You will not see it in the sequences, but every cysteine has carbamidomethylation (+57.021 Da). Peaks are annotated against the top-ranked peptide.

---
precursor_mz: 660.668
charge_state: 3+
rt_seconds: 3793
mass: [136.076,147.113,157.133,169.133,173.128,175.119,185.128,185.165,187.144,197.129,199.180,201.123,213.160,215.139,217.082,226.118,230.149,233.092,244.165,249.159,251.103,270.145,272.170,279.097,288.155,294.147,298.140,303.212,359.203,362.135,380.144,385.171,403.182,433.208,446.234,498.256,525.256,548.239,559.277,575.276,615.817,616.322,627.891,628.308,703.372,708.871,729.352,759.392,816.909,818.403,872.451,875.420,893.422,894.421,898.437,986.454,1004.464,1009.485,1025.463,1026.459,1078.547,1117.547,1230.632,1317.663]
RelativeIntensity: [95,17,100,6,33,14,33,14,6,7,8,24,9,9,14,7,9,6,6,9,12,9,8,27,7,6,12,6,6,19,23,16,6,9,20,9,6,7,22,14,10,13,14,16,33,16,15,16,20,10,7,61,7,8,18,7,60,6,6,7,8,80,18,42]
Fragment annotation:
175.119,y1 +R
272.170,y2 +P
359.203,y3 +S
446.234,y4 +S
575.276,y5 +E
703.372,y6 +K
818.403,y7 +D
875.420,y8 +G
1004.464,y9 +E
1117.547,y10 +L
559.277,y10²⁺
1230.632,y11 +I
615.817,y11²⁺
1317.663,y12 +S
708.871,y13²⁺ +V
759.392,y14²⁺ +T
816.909,y15²⁺ +D
898.437,y16²⁺ +Y
185.128,b2 +AL
986.454,y9-H2O
157.133,a2
173.128,int(TV-CO)
201.123,int(TV)
217.082,int(DT)
251.103,int(YD-CO)
270.145,int(TVS-H2O)
279.097,int(YD)
288.155,int(TVS)
362.135,int(YDT-H2O)
380.144,int(YDT)
403.182,int(DTVS)
136.076,Y immonium
616.322,y11²⁺ iso1
Proposed sequence: ALYDTVSILEGDKESSPR
Probability: 0.99
Formula: C85H138N22O32
Monoisotopic mass: 1978.9848 Da
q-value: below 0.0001
Measured neutral mass: 1978.982 Da
Stretches of unproven order: A1-L2

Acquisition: organism=Dreissena polymorpha. Digestion protease: trypsin. MS used: Q Exactive.